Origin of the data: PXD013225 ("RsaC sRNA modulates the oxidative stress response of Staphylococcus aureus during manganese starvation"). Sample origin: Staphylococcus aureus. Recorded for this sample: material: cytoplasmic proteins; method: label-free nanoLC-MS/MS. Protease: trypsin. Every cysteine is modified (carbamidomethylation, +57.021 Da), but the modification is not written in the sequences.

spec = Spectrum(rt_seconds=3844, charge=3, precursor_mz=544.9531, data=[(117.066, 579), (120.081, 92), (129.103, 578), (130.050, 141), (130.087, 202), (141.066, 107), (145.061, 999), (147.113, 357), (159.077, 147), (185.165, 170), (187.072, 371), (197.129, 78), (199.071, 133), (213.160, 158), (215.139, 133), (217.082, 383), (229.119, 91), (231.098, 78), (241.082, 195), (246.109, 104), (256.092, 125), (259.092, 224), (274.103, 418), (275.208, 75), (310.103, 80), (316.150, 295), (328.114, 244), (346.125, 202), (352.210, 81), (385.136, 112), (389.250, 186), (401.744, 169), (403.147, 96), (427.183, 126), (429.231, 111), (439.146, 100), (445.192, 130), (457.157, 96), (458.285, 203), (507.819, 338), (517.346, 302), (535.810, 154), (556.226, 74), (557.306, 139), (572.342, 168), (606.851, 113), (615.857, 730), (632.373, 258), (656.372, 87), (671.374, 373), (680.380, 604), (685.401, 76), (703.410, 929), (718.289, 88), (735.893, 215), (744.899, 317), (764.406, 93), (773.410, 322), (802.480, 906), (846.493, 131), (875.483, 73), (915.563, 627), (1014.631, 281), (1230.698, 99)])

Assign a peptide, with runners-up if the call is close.
SGEESEVLVADKNKK
ID confidence: very strong, 99%

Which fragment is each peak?
147.113 y1+ +K | 275.208 y2+ +K | 389.250 y3+ +N | 517.346 y4+ +K | 632.373 y5+ +D | 703.410 y6+ +A | 352.210 y6++ | 802.480 y7+ +V | 401.744 y7++ | 915.563 y8+ +L | 458.285 y8++ | 1014.631 y9+ +V | 507.819 y9++ | 572.342 y10++ +E | 1230.698 y11+ +S | 615.857 y11++ | 680.380 y12++ +E | 744.899 y13++ +E | 773.410 y14++ +G | 145.061 b2+ +SG | 274.103 b3+ +E | 403.147 b4+ +E | 718.289 b7+ +SEV | 129.103 y1-H2O+ | 130.087 y1-NH3+ | 685.401 y6-H2O+ | 606.851 y11-H2O++ | 671.374 y12-H2O++ | 735.893 y13-H2O++ | 764.406 y14-H2O++ | 256.092 b3-H2O+ | 385.136 b4-H2O+ | 117.066 a2+ | 246.109 a3+ | 159.077 int GE-CO | 185.165 int VL-CO | 187.072 int GE | 199.071 int ES-H2O | 213.160 int VL | 217.082 int ES | 229.119 int EV | 231.098 int EE-CO | 241.082 int EE-H2O | 259.092 int EE | 316.150 int SEV | 328.114 int EES-H2O | 346.125 int EES | 445.192 int ESEV

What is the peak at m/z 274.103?
The ion b3+ accounts for m/z 274.103: the first 3 residues (SGE), charge 1+.

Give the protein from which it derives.
PepSY domain-containing protein (JX572_01760, A0A898CQY4), residues 92 to 106; it is shared, with other genes numbering 5.